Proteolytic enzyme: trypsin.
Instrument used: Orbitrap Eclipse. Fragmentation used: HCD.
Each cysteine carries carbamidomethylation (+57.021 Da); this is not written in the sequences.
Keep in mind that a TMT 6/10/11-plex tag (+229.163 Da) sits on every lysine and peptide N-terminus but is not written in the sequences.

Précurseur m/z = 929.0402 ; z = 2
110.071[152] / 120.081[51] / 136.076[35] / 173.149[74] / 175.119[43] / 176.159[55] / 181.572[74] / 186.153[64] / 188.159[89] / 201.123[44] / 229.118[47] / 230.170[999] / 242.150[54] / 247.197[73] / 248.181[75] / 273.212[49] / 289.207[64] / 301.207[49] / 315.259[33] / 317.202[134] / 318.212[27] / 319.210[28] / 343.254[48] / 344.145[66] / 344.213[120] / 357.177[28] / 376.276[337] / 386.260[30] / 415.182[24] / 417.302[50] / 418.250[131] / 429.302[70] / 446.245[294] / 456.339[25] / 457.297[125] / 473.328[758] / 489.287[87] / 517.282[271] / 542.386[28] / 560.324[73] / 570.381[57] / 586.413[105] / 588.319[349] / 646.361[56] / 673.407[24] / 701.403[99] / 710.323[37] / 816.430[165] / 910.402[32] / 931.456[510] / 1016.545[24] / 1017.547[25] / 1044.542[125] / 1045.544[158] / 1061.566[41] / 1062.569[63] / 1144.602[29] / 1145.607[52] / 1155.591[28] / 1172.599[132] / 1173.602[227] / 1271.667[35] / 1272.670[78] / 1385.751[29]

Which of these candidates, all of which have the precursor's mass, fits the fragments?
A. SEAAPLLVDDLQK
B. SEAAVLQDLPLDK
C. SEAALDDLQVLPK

Candidate C: SEAALDDLQVLPK. For the b and y ions, the match counts are 5 for A, 5 for B and 13 for C.

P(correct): 0.99
Peak annotations: {"internal LD-CO": 201.123, "internal LD": 229.118, "cleaved tag": 230.170, "internal LQ": 242.150, "a1+": 289.207, "b1+": 317.202, "internal LDD": 344.145, "internal DLQ": 357.177, "y1+": 376.276, "internal ALDD": 415.182, "a2+": 418.250, "b2+": 446.245, "y2+": 473.328, "a3+": 489.287, "b3+": 517.282, "a4+": 560.324, "y3+": 586.413, "b4+": 588.319, "a5+": 673.407, "b5+": 701.403, "b6+": 816.430, "b7+": 931.456, "a8+": 1016.545, "a8+ isotope": 1017.547, "b8+": 1044.542, "b8+ isotope": 1045.544, "a9+": 1144.602, "b9+": 1172.599, "b10+": 1271.667}